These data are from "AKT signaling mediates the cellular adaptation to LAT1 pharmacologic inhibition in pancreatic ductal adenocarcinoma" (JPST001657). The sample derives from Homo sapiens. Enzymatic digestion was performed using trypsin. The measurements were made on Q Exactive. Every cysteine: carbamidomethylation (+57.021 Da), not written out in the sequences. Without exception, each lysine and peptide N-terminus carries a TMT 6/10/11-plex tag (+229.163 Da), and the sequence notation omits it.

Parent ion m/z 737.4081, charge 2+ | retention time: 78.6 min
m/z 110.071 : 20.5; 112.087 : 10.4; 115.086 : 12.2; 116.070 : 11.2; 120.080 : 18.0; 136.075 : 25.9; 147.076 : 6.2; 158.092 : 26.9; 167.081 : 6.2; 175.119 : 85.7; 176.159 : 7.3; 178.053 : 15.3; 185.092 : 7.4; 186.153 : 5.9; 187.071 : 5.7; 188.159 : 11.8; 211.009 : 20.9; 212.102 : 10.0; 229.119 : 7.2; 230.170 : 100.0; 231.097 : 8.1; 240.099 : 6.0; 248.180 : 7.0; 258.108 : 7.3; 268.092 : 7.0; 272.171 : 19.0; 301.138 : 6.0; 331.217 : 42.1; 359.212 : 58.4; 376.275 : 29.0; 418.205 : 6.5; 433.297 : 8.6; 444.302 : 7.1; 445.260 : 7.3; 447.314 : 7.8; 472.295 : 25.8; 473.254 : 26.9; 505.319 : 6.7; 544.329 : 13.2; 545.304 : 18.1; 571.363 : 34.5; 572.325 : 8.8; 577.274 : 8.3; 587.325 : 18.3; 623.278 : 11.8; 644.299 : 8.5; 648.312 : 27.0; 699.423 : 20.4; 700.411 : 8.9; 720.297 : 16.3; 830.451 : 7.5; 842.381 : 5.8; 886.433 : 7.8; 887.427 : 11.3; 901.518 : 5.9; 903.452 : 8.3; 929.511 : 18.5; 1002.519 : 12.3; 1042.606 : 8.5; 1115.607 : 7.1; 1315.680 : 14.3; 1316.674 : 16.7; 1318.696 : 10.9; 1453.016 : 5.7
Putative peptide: ELVQTEIQER (prob. 99%)
Chemical formula: C60[13C]4H109N16[15N]O22 | Intensity explained: 47% | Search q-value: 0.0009 | Order taken from the database: T5-E6, I7-E9
Fragment matches:
y1: 175.119
y4: 545.304
y7: 903.452
y8: 1002.519
y9: 1115.607
b1: 359.212
b2: 472.295
b3: 571.363
b4: 699.423
b6: 929.511
y1-NH3: 158.092
y7-NH3: 886.433
a1: 331.217
a2: 444.302
a6: 901.518
imm. R-NH3: 112.087
intact tag: 230.170